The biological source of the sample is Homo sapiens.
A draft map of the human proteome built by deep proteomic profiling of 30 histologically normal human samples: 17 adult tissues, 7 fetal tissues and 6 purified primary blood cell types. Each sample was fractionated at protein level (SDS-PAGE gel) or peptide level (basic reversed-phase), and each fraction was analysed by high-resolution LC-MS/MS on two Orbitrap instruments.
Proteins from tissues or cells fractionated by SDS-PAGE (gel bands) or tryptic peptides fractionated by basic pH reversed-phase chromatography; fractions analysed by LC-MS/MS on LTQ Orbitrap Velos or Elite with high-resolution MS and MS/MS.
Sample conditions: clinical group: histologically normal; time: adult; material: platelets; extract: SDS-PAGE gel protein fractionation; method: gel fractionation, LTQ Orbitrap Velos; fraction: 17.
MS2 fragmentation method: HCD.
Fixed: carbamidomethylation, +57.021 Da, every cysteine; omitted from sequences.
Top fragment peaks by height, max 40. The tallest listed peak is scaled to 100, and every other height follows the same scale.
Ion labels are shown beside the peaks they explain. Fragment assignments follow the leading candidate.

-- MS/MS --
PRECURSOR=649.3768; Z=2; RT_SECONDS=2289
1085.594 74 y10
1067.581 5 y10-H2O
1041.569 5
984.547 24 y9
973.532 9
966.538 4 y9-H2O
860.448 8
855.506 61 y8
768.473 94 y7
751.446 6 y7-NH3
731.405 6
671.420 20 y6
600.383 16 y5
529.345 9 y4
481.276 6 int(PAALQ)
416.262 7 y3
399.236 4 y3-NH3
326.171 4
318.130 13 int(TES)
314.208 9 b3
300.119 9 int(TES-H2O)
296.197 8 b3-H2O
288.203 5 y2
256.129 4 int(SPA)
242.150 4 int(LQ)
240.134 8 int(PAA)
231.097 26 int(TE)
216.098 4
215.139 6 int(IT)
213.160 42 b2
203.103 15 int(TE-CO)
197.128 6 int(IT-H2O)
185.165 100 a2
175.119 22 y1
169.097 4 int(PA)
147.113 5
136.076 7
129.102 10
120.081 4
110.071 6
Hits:
#1 VITESPAALQLR (confidence 99%)
Modified residues: none
Chemical formula: C57H100N16O18
Monoisotopic mass: 1296.7402 Da
Protein match: Stomatin (STOM, P27105)
Location: 240-251
Organism: Homo sapiens
Residues the ladder does not order: V1-I2